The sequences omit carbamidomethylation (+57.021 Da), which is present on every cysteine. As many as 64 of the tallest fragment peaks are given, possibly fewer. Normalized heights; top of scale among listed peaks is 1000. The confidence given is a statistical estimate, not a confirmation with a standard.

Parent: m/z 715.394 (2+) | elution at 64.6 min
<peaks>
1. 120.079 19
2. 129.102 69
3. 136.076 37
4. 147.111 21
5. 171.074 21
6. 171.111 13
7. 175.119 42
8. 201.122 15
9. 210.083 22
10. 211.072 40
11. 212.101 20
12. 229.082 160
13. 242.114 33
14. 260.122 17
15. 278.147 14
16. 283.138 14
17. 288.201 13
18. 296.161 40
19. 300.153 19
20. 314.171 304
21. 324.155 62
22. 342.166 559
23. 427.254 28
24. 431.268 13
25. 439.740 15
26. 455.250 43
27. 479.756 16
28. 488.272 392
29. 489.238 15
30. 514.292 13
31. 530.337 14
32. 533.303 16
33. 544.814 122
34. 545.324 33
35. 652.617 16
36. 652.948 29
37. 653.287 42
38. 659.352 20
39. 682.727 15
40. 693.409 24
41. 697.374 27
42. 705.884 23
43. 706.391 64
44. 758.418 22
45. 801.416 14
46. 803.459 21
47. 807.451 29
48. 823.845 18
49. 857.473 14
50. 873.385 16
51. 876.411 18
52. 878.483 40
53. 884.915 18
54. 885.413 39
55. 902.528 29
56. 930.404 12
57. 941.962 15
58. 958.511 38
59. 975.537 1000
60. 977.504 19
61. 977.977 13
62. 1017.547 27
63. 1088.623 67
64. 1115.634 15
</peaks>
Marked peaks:
m/z 175.119: y1+
m/z 431.268: y3+
m/z 530.337: y4+
m/z 693.409: y5+
m/z 807.451: y6+
m/z 878.483: y7+
m/z 975.537: y8+
m/z 488.272: y8++
m/z 1088.623: y9+
m/z 544.814: y9++
m/z 229.082: b2+
m/z 342.166: b3+
m/z 455.250: b4+
m/z 958.511: y8-NH3+
m/z 479.756: y8-NH3++
m/z 211.072: b2-H2O+
m/z 324.155: b3-H2O+
m/z 314.171: a3+
m/z 427.254: a4+
m/z 706.391: precursor-H2O++
m/z 171.111: internal-GI
m/z 283.138: internal-PAN
m/z 136.076: immonium Y
Ranking:
1) (+42.01)-EGIIPANYVQKR [99%]
Elemental formula: C64H104N18O19
Backbone bonds with an ion: 9 of 11
Measured neutral mass: 1428.773 Da

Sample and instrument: Organism(s): Homo sapiens. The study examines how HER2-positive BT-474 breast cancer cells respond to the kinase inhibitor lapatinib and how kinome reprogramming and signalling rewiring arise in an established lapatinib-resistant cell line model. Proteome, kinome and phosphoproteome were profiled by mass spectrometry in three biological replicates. Conditions of this sample: material: cultured breast cancer cells. Proteolytic enzyme: trypsin. MS/MS fragmentation: HCD.